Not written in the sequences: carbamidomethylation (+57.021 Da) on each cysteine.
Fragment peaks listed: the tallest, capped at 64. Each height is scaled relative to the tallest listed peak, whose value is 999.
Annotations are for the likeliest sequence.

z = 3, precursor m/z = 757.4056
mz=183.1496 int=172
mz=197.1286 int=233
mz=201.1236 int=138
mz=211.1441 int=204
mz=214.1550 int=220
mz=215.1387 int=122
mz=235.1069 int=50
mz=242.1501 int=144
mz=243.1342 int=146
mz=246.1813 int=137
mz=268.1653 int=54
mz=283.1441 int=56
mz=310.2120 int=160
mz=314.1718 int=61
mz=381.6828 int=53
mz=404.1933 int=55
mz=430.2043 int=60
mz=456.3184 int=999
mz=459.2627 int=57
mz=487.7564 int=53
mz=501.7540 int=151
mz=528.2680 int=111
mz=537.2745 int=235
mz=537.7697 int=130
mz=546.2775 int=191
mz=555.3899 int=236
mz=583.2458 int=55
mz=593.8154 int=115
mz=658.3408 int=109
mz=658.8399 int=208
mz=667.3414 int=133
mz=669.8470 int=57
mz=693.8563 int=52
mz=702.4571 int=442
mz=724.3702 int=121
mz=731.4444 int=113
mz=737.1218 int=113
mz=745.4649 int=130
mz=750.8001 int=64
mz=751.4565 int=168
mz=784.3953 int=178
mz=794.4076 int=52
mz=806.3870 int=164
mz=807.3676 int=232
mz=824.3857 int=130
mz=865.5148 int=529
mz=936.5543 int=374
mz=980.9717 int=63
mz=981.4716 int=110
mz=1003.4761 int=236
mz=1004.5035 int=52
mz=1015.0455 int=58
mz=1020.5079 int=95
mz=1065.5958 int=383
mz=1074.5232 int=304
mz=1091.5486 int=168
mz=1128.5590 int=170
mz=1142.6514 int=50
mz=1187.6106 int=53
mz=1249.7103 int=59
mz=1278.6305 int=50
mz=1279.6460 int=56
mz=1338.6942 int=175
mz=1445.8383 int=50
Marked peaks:
internal PL-28	183.1496
internal PV	197.1286
internal IS	201.1236
internal PL	211.1441
a2	214.1550
internal LE-28	215.1387
internal AY	235.1069
b2	242.1501
internal LE	243.1342
y2	246.1813
internal PVA	268.1653
internal VPL	310.2120
internal ALE	314.1718
y4	456.3184
b9-18^2	501.7540
b10-18^2	537.2745
b10-17^2	537.7697
b10^2	546.2775
y5	555.3899
b11-18^2	593.8154
b12-18^2	658.3408
b12-18^2+i	658.8399
b12^2	667.3414
b13-18^2	693.8563
y6	702.4571
b14^2	784.3953
b7-18	806.3870
b7-17	807.3676
b7	824.3857
y7	865.5148
y8	936.5543
b9-17	1003.4761
b9	1020.5079
y9	1065.5958
b10-17	1074.5232
b10	1091.5486
b11-17	1187.6106
y11	1249.7103
y13	1445.8383
Leading candidate: QISQEHTPVALEAYFVPLVK at M+1
Reliability: 0.90
Calculated monoisotopic mass: 2268.2154 Da | Bond coverage: 11 of 19 | Stretches of unproven order: Q1-I2, S3-T7, P8-V9, P17-L18, V19-K20

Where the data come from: Sample: Homo sapiens. Recorded for this sample: material: cell lysate tryptic digest; method: 1D RP UHPLC-MS/MS, 480 min gradient. The peptides result from digestion with trypsin. For these spectra the fragmentation method was HCD.